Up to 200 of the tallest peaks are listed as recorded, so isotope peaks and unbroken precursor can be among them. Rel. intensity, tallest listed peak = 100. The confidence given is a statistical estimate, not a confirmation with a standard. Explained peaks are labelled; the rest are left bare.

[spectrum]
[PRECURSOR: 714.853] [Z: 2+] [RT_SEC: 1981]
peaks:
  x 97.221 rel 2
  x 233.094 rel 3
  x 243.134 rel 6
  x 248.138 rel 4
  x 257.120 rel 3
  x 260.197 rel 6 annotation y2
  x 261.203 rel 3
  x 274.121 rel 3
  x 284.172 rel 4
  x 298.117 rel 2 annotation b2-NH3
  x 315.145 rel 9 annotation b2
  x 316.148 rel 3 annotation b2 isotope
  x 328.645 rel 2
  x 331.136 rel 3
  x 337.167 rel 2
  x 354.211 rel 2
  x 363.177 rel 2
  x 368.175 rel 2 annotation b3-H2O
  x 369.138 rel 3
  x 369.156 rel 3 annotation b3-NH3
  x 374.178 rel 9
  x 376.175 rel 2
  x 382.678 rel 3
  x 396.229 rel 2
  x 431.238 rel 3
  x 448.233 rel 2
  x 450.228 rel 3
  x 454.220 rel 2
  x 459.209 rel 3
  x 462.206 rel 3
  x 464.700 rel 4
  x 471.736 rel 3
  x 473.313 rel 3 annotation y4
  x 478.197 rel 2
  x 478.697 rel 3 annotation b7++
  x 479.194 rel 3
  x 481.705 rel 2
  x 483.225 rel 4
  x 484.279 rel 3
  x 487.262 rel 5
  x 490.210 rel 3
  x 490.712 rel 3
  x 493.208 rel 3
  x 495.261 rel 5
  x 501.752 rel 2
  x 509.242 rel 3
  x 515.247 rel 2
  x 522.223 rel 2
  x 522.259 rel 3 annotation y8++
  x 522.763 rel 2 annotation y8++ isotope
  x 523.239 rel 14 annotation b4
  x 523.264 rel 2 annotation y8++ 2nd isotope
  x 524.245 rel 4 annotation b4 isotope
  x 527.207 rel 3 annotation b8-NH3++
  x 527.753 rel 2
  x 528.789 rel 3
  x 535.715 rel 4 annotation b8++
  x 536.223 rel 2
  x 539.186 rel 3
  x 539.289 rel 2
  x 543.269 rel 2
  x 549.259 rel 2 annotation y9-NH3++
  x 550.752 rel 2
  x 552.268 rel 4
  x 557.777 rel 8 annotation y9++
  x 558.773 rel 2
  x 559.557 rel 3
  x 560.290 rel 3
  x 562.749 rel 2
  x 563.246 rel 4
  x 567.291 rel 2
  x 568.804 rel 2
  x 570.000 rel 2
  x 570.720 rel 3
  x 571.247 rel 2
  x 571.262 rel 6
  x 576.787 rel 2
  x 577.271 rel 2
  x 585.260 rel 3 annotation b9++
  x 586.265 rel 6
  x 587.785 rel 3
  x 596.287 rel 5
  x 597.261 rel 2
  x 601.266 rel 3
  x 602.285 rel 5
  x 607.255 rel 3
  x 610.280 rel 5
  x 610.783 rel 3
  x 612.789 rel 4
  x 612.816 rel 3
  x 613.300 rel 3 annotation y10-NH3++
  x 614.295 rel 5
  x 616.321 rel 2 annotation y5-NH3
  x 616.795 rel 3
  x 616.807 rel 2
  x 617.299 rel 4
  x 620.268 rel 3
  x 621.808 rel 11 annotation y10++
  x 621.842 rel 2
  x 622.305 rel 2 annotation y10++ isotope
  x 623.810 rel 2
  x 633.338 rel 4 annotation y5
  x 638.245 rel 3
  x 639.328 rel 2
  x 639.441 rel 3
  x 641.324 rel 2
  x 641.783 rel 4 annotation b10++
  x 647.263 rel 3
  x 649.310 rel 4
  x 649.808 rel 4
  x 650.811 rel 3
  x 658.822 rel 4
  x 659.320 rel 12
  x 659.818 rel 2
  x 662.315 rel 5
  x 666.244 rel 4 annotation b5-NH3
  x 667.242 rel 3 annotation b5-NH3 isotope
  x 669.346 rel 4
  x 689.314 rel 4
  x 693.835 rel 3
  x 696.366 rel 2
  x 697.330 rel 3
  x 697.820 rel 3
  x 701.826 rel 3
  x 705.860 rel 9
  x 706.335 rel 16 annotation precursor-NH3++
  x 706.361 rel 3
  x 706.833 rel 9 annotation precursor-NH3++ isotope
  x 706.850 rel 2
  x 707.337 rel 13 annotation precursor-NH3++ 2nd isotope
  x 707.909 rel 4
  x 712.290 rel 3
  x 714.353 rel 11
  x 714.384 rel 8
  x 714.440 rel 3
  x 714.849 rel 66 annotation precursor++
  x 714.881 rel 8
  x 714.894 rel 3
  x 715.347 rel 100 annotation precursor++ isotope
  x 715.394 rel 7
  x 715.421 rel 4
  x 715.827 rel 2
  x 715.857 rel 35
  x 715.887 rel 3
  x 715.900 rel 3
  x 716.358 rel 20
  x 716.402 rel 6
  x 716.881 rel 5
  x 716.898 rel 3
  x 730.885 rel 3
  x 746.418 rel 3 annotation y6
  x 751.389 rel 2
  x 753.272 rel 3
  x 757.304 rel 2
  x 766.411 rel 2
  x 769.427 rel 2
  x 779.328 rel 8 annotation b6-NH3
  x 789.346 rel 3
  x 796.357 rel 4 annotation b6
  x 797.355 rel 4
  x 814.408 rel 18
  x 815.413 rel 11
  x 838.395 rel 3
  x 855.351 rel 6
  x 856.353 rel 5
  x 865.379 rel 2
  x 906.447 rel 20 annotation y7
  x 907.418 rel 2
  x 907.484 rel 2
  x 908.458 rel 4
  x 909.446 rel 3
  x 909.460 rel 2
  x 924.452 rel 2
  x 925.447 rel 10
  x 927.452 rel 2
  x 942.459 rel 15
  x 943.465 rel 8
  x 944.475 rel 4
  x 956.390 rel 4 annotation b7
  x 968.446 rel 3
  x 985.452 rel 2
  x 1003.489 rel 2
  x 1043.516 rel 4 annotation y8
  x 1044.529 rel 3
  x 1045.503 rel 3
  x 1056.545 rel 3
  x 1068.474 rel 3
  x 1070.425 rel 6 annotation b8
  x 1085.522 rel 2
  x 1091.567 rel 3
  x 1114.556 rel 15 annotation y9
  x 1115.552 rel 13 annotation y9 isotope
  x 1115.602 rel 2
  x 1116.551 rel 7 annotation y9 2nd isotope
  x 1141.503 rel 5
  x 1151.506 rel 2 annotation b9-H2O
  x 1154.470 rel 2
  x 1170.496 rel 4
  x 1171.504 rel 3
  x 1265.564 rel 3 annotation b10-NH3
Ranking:
  WQAHC(+57.02)IC(+57.02)NVIK	very strong, 99%
Monoisotopic mass: 1427.6802 Da | Matched intensity: 39% | Bond coverage: 10 of 10 | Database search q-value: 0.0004 | Observed mass: 1427.691 Da

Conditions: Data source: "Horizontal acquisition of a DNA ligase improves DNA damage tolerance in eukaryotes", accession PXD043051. Taxonomy: Adineta vaga. Conditions of this sample: material: whole animal soluble protein extract. Digestion of the proteins employed trypsin. Which instrument? timsTOF Pro.